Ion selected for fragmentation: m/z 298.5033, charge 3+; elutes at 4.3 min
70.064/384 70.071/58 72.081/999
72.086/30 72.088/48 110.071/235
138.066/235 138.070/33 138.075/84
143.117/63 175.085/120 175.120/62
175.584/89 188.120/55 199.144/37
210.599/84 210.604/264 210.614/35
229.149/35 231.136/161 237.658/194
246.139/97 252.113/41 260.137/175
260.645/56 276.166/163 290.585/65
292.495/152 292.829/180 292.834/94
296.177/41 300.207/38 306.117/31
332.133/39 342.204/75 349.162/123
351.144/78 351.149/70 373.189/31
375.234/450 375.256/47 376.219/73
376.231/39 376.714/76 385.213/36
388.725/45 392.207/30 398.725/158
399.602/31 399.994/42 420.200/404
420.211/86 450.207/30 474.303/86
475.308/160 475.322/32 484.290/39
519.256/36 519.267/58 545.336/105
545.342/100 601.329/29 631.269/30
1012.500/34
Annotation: y1 at 175.120; y2 at 276.166; y3 at 375.234; y3^2 at 188.120; y4 at 474.303; y4^2 at 237.658; y5 at 545.342; y7^2 at 398.725; b3 at 349.162; b3^2 at 175.085; b4 at 420.200; b4^2 at 210.604; b5 at 519.267; b5^2 at 260.137; b3-17 at 332.133; a4 at 392.207; precursor-18^3 at 292.495; precursor-17^3 at 292.829; internal-VV at 199.144; P immonium at 70.064; V immonium at 72.081; H immonium at 110.071
Interpretation: PNHAVVTR (0.99)
Elemental formula: C38H64N14O11
Calculated monoisotopic mass: 892.4879 Da
Precursor mass error: +0.2 ppm
Share of listed intensity explained: 63%
From protein: Serotransferrin (TF, P02787)
Position in protein: 602-609
Specificity: one end was not made by the enzyme

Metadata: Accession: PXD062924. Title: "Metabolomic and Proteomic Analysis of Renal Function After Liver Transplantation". Species sampled: Homo sapiens. Sample details: run type: pooled QC; method: iterative MS/MS, 8 µl injection, HSA/immunoglobulin depleted. Enzymatic digestion was performed using trypsin. Which fragmentation method? CID.